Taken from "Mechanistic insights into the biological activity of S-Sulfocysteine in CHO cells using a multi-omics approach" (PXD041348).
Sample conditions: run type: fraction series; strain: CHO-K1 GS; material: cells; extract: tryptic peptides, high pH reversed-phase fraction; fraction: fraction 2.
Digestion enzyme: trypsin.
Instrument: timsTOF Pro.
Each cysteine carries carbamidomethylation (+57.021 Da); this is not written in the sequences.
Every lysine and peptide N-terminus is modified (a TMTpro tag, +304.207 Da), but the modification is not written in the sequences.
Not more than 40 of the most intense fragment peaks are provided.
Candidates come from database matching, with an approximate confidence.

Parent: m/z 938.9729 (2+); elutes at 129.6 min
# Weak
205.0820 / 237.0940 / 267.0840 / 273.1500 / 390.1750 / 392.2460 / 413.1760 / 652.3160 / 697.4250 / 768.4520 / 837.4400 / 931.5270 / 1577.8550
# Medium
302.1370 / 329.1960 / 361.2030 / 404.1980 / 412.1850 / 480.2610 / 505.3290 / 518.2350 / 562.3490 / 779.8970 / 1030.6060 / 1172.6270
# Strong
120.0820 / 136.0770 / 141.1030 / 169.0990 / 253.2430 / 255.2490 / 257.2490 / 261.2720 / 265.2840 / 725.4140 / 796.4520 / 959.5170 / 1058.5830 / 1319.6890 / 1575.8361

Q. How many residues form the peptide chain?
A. Its length is 14 residues.

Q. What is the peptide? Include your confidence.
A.
1. SLGYAYVNFQQPAD [0.99]

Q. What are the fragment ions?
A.
y2 205.08
y3 302.14
b1 392.25
b2 505.33
b3 562.35
b4 725.41
b5 796.45
b6 959.52
b7 1058.58
b8 1172.63
b9 1319.69
y4-H2O 412.19
a4 697.43
a5 768.45
int PA-CO 141.10
int PA 169.10
int NFQ 390.18
int NFQQ 518.24
imm. F 120.08
imm. Y 136.08

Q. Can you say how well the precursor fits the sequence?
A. Theoretical m/z 938.9737; mass error -0.8 ppm.